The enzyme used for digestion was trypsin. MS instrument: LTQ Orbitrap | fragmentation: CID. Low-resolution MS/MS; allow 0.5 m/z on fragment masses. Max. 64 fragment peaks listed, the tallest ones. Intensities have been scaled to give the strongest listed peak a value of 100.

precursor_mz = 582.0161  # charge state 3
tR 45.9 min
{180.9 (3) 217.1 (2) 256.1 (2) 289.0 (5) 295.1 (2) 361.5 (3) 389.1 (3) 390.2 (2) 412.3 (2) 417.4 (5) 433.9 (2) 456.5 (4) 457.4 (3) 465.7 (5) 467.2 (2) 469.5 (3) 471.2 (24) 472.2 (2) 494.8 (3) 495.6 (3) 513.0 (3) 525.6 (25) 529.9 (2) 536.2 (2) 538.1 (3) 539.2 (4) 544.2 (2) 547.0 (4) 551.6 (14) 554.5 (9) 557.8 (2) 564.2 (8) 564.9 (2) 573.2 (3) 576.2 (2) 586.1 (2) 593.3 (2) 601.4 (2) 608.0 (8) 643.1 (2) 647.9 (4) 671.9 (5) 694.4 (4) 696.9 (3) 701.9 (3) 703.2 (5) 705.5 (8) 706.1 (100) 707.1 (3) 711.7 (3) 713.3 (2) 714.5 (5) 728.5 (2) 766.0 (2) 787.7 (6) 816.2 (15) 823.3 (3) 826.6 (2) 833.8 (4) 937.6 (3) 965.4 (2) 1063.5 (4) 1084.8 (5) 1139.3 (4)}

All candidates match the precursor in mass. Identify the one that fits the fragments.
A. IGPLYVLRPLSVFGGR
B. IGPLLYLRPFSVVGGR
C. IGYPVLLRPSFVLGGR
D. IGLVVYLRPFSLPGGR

Result: C, IGYPVLLRPSFVLGGR. Matched b and y ion counts: 9 for A, 8 for B, 13 for C and 6 for D.

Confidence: very high
Fragment ions: 289.0 (y3) | 494.8 (y9++) | 551.6 (y10++) | 608.0 (y11++) | 706.1 (y13++) | 471.2 (y13+++) | 787.7 (y14++) | 525.6 (y14+++) | 816.2 (y15++) | 671.9 (b12++)